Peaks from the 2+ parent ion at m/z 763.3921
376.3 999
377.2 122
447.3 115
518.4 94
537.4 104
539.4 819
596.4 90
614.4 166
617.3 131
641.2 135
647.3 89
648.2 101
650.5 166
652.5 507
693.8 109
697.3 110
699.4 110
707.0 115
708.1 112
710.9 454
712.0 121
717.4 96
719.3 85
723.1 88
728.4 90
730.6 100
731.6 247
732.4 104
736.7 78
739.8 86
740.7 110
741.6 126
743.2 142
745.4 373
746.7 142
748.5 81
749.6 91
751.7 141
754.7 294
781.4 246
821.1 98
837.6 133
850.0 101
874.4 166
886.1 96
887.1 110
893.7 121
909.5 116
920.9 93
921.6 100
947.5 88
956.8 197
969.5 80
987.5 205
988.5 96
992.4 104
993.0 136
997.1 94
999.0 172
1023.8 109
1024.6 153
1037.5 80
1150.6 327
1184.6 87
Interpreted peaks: y1 = 376.3, y2 = 539.4, y3 = 652.5, y4 = 781.4, y5 = 909.5, y6 = 1024.6, y7 = 1184.6, y8 2+ = 650.5, y9 2+ = 707.0, b5 = 617.3, b6 = 745.4, b7 = 874.4, b8 = 987.5, b9 = 1150.6, b8-H2O = 969.5, p-H2O 2+ = 754.7, y1 13C = 377.2, b8 13C = 988.5
Putative IDs:
  LLDC[Carbamidomethyl]DQELYK[TMT6plex] [99%]
Mods: carbamidomethylation on C4 and a TMT 6/10/11-plex tag on K10
Molecular formula: C64[13C]4H109N14[15N]O22S
Theoretical neutral mass: 1524.7697 Da
Error: -0.0 ppm
Matched intensity: 47%
Bond coverage: 9 of 9
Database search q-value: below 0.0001
Order taken from the database: none

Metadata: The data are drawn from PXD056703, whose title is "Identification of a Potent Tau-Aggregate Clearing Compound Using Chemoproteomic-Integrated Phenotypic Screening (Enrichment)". The sample under study is from Homo sapiens. Sample conditions: strain: SH-SY5Y; material: cell lysate; extract: streptavidin enrichment of probe-labelled proteins. Protein digestion was performed with trypsin. Instrument and fragmentation method: Orbitrap Fusion Lumos, CID. MS2 resolution: low (0.5 m/z tolerance).